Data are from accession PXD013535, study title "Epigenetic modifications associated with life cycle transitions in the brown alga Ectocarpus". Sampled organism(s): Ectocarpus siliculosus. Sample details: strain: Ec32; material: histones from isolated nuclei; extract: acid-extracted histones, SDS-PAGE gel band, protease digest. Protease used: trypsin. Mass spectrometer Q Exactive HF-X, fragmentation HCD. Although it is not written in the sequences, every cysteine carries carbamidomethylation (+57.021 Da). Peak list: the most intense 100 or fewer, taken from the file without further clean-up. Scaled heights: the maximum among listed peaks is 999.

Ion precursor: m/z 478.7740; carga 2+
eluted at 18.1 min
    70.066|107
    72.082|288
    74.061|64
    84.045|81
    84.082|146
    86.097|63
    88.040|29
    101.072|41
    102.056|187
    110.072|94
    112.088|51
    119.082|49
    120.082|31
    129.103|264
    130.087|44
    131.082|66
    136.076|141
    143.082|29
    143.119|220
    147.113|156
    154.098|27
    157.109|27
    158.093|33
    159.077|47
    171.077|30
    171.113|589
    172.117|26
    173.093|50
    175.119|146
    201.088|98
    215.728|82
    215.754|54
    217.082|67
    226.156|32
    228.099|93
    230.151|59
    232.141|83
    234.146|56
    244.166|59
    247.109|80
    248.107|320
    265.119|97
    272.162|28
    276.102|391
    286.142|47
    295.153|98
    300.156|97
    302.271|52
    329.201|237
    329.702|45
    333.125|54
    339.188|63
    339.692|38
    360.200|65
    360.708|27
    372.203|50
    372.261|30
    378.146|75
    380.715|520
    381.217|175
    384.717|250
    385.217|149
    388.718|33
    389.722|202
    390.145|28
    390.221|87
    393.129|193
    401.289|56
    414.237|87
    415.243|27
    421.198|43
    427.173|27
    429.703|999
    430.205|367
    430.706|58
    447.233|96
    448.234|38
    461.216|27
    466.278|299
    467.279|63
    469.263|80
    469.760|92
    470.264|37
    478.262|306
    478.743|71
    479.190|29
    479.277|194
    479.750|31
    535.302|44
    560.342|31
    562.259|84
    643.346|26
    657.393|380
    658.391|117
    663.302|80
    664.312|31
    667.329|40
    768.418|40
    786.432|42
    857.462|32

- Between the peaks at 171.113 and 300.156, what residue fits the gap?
  The distance between the peaks is 129.043, which fits the residue mass of glutamate (E), 129.043.

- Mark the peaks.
  147.11 y1, 244.17 y2, 372.26 y3, 560.34 y5, 657.39 y6, 329.20 y6(2+), 786.43 y7, 171.11 b2, 300.16 b3, 129.10 y1-H2O, 130.09 y1-NH3, 226.16 y2-H2O, 768.42 y7-H2O, 384.72 y7-H2O(2+), 143.12 a2, 272.16 a3, 286.14 int(PST), 414.24 int(PSTK), 70.07 immonium P, 72.08 immonium V, 74.06 immonium T, 84.05 immonium E-H2O, 84.08 immonium K-NH3, 102.06 immonium E, 172.12 b2 iso1, 329.70 y6(2+) iso1, 385.22 y7-H2O(2+) iso1, 415.24 int(PSTK) iso1, 658.39 y6 iso1

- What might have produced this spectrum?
  VAEPSTKPK
Confidence: 0.99

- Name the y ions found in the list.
  y1, y2, y3, y5, y6 and y7.

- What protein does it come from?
  Translation initiation factor IF-2, chloroplastic (PTIF2, D7FJE9), residues 354 to 362.